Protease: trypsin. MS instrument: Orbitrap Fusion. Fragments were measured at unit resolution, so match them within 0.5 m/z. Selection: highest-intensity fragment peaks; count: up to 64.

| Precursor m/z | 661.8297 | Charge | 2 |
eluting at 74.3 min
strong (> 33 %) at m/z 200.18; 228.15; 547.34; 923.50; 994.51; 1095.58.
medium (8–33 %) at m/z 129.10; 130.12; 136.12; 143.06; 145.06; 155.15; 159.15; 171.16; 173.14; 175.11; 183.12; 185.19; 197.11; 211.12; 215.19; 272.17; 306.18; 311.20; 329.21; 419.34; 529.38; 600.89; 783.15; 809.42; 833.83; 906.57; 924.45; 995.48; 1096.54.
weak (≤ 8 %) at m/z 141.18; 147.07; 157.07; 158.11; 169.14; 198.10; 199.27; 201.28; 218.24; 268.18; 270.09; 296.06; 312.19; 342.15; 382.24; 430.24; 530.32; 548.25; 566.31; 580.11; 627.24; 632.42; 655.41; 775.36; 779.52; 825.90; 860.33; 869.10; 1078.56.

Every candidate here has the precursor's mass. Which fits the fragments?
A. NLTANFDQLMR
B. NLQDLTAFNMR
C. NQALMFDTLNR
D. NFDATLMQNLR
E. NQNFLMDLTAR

A, peptide NLTANFDQLMR. Matches among the b and y ions: 10 for A, 5 for B, 1 for C, 2 for D and 1 for E.

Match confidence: 99%
Peak identities: 157.07 y1-H2O+; 175.11 y1+; 200.18 a2+; 211.12 b2-NH3+; 228.15 b2+; 306.18 y2+; 311.20 b3-H2O+; 329.21 b3+; 382.24 b4-H2O+; 419.34 y3+; 529.38 y4-H2O+; 547.34 y4+; 809.42 y6+; 923.50 y7+; 924.45 y7+ 13C; 994.51 y8+; 995.48 y8+ 13C; 1078.56 y9-NH3+; 1095.58 y9+; 1096.54 y9+ 13C